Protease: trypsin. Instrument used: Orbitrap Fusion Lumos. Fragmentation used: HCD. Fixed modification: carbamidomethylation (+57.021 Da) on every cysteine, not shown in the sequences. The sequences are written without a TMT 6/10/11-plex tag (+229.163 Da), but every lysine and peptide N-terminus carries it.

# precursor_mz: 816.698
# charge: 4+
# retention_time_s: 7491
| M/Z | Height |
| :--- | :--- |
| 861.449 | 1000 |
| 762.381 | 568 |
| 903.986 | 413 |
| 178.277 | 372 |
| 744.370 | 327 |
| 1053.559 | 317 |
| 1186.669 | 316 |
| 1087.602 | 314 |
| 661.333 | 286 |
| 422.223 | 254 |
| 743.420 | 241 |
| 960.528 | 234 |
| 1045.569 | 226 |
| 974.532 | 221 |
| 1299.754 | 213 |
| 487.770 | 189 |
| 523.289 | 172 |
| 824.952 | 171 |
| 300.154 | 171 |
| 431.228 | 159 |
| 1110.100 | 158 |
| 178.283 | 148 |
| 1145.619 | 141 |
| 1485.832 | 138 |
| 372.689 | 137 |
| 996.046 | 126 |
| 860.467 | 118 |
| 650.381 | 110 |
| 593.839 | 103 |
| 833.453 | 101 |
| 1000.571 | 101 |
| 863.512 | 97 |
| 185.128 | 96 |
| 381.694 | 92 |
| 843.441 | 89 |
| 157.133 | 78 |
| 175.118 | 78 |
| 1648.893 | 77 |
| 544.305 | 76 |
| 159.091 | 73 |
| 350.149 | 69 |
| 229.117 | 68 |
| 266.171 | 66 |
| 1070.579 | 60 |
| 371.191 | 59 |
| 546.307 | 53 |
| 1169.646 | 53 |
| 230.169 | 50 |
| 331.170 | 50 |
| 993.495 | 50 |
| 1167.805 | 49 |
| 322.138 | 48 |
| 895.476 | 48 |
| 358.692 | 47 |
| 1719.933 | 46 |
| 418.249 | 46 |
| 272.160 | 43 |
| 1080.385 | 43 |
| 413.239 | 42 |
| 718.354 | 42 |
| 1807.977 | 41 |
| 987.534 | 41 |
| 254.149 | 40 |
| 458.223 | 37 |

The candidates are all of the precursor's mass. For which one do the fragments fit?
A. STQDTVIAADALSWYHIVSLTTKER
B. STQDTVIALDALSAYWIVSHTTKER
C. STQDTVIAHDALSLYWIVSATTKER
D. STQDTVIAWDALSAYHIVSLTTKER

The answer is B. Matched b and y fragment ions: 12 for A, 29 for B, 12 for C and 12 for D.

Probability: 0.99
Peak labels:
157.13  internal-IA-CO
159.09  W immonium
175.12  y1
185.13  internal-IA
229.12  internal-LD
230.17  whole tag
254.15  internal-ALS-H2O
272.16  internal-ALS
300.15  internal-ALD
322.14  internal-SAY
350.15  internal-YW
371.19  internal-ALDA
413.24  internal-IALD
418.25  b2
544.31  y7++
546.31  b3
593.84  y8++
650.38  y9++
661.33  b4
743.42  y10++
744.37  b5-H2O
762.38  b5
824.95  y11++
833.45  a6
843.44  b6-H2O
860.47  y12++
861.45  b6
863.51  y5
895.48  y13-NH3++
903.99  y13++
960.53  y14++
974.53  b7
987.53  b23+++
996.05  y15++
1000.57  y6
1045.57  b8
1053.56  y16++
1070.58  y7-NH3
1087.60  y7
1110.10  y17++
1145.62  y18++
1169.65  y8-NH3
1186.67  y8
1299.75  y9
1485.83  y10
1648.89  y11
1719.93  y12